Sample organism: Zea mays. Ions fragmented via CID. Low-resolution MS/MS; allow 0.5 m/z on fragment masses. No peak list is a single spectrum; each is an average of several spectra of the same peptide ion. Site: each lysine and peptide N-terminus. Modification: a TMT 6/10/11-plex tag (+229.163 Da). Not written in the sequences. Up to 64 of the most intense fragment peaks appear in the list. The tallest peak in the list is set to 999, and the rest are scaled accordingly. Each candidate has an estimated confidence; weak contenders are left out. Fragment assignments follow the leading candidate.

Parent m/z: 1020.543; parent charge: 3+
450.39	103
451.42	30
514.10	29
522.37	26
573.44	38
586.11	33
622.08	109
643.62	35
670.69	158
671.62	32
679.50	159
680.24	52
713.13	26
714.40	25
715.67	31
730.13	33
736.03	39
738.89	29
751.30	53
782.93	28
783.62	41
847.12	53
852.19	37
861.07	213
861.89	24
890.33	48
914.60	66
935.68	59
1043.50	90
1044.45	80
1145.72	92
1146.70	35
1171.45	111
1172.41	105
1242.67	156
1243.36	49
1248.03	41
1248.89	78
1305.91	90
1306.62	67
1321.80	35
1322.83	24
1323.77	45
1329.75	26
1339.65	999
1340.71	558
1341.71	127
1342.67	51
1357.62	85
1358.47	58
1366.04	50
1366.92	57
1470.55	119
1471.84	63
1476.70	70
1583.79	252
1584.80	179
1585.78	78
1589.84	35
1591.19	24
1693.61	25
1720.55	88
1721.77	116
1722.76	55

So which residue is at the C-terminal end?
R, arginine.

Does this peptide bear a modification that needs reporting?
No modification to report.

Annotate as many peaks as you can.
450.39 -> y3 +QFR, 751.30 -> y6 +GED, 1145.72 -> y10, 573.44 -> y10(2+), 1242.67 -> y11 +P, 622.08 -> y11(2+), 1339.65 -> y12 +P, 670.69 -> y12(2+), 1476.70 -> y13 +H, 738.89 -> y13(2+), 1589.84 -> y14 +L, 1366.04 -> y24(2+), 514.10 -> b3 +VGQ, 714.40 -> b5 +EA, 914.60 -> b7 +SL, 1043.50 -> b8 +E, 1171.45 -> b9 +Q, 1357.62 -> b10 +W, 679.50 -> b10(2+), 1470.55 -> b11 +L, 1583.79 -> b12 +L, 861.07 -> b13(2+) +H, 1248.03 -> b21(2+), 1305.91 -> b22(2+) +D, 451.42 -> y3 13C, 1146.70 -> y10 13C, 1340.71 -> y12 13C, 1358.47 -> b10 13C, 1584.80 -> b12 13C

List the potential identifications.
VGQEASLEQWLLHPPPLLAGEDQFR (prob. 99%)

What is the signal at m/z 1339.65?
m/z 1339.65 is labelled y12, which refers to the last 12 residues (PPPLLAGEDQFR), charge 1+.

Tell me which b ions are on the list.
b3, b5, b7, b8, b9, b10, b11, b12, b13, b21 and b22.

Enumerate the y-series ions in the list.
y3, y6, y10, y11, y12, y13, y14 and y24.